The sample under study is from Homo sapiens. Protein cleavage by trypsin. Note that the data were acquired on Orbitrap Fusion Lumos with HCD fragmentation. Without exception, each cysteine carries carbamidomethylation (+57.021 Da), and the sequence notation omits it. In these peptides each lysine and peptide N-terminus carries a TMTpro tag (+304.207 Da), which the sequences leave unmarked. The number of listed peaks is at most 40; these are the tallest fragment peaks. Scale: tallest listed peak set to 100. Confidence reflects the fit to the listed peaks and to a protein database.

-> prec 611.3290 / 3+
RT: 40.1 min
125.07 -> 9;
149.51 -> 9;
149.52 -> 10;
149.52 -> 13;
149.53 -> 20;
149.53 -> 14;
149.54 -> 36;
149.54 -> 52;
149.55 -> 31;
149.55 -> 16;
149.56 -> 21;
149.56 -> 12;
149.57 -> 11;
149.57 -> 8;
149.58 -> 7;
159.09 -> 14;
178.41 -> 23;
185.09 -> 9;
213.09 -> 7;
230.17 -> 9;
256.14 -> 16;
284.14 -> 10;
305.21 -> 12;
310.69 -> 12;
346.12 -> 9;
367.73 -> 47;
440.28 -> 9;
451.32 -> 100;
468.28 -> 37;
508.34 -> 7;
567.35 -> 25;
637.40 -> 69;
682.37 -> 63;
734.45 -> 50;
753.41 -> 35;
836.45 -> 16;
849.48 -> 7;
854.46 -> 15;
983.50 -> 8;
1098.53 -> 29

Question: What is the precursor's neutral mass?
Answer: (m/z − 1.00728) × 3 = 1830.965 Da.

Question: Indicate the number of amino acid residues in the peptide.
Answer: 10 residues.

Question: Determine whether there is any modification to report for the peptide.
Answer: Negative.

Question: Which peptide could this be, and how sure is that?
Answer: YVDATEDPWK
Match confidence: almost certain

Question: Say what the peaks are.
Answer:
W immonium	159.09
internal-DP-28	185.09
internal-DP	213.09
internal-PW-28	256.14
internal-PW	284.14
cleaved tag	305.21
y2-17(2+)	310.69
internal-TED	346.12
y3(2+)	367.73
a1	440.28
y1	451.32
b1	468.28
b2	567.35
y2	637.40
b3	682.37
y3	734.45
b4	753.41
b5-18	836.45
y4	849.48
b5	854.46
b6	983.50
b7	1098.53

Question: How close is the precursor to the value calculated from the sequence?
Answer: The calculated m/z equals 611.3289; accordingly, the error equals +0.1 ppm.

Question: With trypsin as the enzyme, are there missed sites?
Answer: The peptide contains none.

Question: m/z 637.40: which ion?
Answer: The annotation at m/z 637.40 is y2, which stands for the last 2 residues (WK), charge 1+.